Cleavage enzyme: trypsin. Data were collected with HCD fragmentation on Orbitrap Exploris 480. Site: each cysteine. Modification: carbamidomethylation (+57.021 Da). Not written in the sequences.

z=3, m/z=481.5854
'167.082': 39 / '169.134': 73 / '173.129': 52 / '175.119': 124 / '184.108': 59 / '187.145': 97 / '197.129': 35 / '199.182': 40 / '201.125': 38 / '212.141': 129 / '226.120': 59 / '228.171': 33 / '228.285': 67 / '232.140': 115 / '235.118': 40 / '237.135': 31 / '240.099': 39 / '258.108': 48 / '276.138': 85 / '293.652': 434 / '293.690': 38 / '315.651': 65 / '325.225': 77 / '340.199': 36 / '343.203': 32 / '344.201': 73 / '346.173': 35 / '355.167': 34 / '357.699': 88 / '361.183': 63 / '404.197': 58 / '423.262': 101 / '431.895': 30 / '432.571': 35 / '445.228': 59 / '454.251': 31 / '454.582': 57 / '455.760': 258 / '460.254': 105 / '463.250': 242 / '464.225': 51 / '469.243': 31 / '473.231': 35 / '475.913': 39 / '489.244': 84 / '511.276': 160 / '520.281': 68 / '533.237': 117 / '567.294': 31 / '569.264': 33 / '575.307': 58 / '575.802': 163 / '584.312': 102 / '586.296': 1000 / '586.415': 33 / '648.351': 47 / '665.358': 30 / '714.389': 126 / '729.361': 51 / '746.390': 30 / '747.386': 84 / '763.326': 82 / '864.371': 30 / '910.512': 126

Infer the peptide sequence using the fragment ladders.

With a charge of 3+, the precursor at m/z 481.5854 amounts to 1441.734 Da as a neutral molecule.

y series | from C-terminus | start H2O + H+ (19.018):
y1 175.119: +156.101 = R
y2 232.140: +57.021 = G
y3 361.183: +129.043 = E
y4 489.244: +128.061 = Q
y5 586.296: +97.052 = P
y6 714.389: +128.093 = K
y8 910.512: +196.123 = possibly P + V (order not shown)
End of the y ladder to MH+: 532.23 = an open gap

b ions, from the N-terminus, starting at a proton (1.007):
b2 276.138: +275.131 = possibly F + Q, or K + M(+15.99) (order not shown)
b3 404.197: +128.059 = Q
b4 533.237: +129.040 = E
b6 729.361: +196.124 = possibly P + V (order not shown)

Result: (275.131 Da)QE(196.124 Da)KPQEGR, incomplete where a mass is shown.

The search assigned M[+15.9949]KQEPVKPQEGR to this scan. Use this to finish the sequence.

M[+15.9949]K accounts for the 275.131 gap (calc. 275.130).
PV accounts for the 196.124 gap (calc. 196.121).
Its calculated mass is 1441.735 Da, and the precursor gives 1441.734.

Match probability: 0.99
Peak labels: 586.296 y5 | 293.652 y5^2+ | 455.760 y8^2+ | 575.802 y10-NH3^2+ | 511.276 y9-H2O^2+ | 212.141 b2-CH4SO | 714.389 y6 | 910.512 y8 | 175.119 y1 | 533.237 b4 | 232.140 y2 | 460.254 prec-CH4SO^3+ | 584.312 y10^2+ | 357.699 y6^2+ | 276.138 b2 | 489.244 y4 | 325.225 int(PVK) | 169.134 int(PV-CO) | 520.281 y9^2+ | 315.651 b5^2+ | 361.183 y3 | 226.120 int(PQ) | 575.307 y10-H2O^2+ | 404.197 b3 | 729.361 b6 | 258.108 int(QE) | 475.913 prec-NH3^3+ | 240.099 int(QE-H2O) | 340.199 b3-CH4SO | 197.129 int(PV) | 432.571 y11^3+ | 569.264 y5-NH3 | 228.171 int(VK) | 469.243 b8-NH3^2+